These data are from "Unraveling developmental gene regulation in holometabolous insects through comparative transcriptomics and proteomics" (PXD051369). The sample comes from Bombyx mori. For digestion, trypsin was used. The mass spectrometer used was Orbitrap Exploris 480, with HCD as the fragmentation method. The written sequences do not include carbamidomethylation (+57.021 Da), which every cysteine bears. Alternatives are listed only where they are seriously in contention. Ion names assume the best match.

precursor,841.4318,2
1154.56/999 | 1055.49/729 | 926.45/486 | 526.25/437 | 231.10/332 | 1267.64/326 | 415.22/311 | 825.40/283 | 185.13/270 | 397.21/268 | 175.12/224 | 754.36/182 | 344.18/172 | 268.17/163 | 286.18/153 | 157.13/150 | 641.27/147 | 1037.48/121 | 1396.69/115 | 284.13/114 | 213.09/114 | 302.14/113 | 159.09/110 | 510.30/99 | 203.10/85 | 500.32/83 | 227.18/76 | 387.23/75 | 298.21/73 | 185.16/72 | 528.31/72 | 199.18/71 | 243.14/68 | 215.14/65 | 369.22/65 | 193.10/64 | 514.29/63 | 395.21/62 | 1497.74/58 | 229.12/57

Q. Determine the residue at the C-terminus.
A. Arginine, R.

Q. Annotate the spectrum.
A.
y1 +R 175.12
y3 +GY 395.21
y4 +M 526.25
y5 +D 641.27
y6 +I 754.36
y7 +A 825.40
y8 +T 926.45
y9 +E 1055.49
y10 +V 1154.56
y11 +I 1267.64
y12 +E 1396.69
y13 +T 1497.74
b2 +LA 185.13
b3 +T 286.18
b4 +E 415.22
y9-H2O 1037.48
b3-H2O 268.17
b4-H2O 397.21
b5-H2O 510.30
a2 157.13
a4 387.23
int TE-CO 203.10
int TE-H2O 213.09
int EI-CO 215.14
int VE 229.12
int TE 231.10
int EI 243.14
int ATE-H2O 284.13
int ATE 302.14
int TEI 344.18

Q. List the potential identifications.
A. LATEIVETAIDMGYR
Chance of being right: 99%
Also possible: none

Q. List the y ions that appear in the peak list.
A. y1, y3, y4, y5, y6, y7, y8, y9, y10, y11, y12 and y13.

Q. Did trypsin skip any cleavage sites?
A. There are none.

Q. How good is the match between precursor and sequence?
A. m/z (calc) = 841.4269; error = +5.8 ppm.

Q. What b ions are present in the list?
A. b2, b3 and b4.